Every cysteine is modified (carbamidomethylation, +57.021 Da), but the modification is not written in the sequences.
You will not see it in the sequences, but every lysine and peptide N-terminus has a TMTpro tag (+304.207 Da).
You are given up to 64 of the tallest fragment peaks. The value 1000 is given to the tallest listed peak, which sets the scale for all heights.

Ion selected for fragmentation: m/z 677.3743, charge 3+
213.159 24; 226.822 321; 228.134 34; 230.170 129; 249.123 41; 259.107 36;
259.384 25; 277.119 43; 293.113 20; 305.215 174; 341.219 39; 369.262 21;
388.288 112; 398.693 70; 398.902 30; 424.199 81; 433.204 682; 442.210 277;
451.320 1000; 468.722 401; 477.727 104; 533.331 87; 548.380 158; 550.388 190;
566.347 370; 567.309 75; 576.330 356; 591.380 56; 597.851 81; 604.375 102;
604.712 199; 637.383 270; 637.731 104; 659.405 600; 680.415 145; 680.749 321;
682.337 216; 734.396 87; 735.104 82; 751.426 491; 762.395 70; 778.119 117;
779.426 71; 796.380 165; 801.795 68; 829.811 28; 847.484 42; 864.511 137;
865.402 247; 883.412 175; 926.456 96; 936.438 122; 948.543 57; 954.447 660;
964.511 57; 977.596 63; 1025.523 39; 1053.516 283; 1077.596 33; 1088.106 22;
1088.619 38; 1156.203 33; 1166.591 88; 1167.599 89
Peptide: FDDNSAVLINAS[Formyl]K [90%]
Chemical formula: C77[13C]14H146N18[15N]4O29 | Calculated mass: 2029.0977 Da | Mass error: +1.7 ppm | Matched intensity: 48% | From protein: Large ribosomal subunit protein uL14 (rplN, Q6MJ24) | Observed mass: 2029.101 Da | Order not fixed by the main ion series: F1-D2
Fragment matches:
* 451.320 = y1
* 566.347 = y2
* 637.383 = y3
* 751.426 = y4
* 864.511 = y5
* 977.596 = y6
* 567.309 = b2
* 682.337 = b3
* 796.380 = b4
* 883.412 = b5
* 954.447 = b6
* 1053.516 = b7
* 1166.591 = b8
* 734.396 = y4-17
* 847.484 = y5-17
* 865.402 = b5-18
* 936.438 = b6-18
* 926.456 = a6
* 1025.523 = a7
* 213.159 = int. VL
* 228.134 = int. IN
* 341.219 = int. LIN
* 305.215 = intact tag
* 1167.599 = b8+i

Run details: Digest: trypsin. Mass spectrometer: Orbitrap Fusion Lumos.